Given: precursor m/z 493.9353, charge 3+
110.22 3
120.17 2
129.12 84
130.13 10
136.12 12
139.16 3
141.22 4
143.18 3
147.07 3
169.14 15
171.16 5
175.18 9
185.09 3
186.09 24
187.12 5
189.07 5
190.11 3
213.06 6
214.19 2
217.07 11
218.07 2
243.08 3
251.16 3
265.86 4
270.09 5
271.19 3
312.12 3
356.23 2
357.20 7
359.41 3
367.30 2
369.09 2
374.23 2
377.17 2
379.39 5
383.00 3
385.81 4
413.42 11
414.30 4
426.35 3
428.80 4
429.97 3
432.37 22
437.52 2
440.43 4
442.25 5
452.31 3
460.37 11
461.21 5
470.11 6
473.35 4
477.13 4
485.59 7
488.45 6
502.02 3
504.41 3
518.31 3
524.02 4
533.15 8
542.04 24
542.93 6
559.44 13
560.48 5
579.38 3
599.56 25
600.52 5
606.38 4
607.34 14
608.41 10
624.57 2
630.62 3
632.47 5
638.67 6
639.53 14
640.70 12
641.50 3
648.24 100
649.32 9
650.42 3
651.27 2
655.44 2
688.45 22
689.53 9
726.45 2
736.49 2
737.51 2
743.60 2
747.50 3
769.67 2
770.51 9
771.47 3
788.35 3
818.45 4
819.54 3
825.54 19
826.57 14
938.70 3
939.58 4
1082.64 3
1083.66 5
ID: GKPDGSLHEVTALR 0.99
Formula: C63H106N20O21
Calculated monoisotopic mass: 1478.7841 Da
Peak annotations: y12++ = 648.24; y11++ = 599.56; y10++ = 542.04; b2 = 186.09; y12+++ = 432.37; y6 = 688.45; y7 = 825.54; b2-NH3 = 169.14; y5 = 559.44; y7++ = 413.42; y4 = 460.37; y1 = 175.18; y6 isotope = 689.53; y5 isotope = 560.48; Imm-H = 110.22; y10 = 1082.64; b7 = 655.44

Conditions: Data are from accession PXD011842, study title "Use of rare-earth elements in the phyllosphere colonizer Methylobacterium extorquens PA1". Source species: Methylorubrum extorquens PA1. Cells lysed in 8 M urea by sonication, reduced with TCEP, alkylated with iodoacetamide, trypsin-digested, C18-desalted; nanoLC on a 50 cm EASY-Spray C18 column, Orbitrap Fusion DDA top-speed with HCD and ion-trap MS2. Digestion: trypsin. Data were collected with HCD fragmentation on Orbitrap Fusion. Fragment tolerance: 0.5 m/z.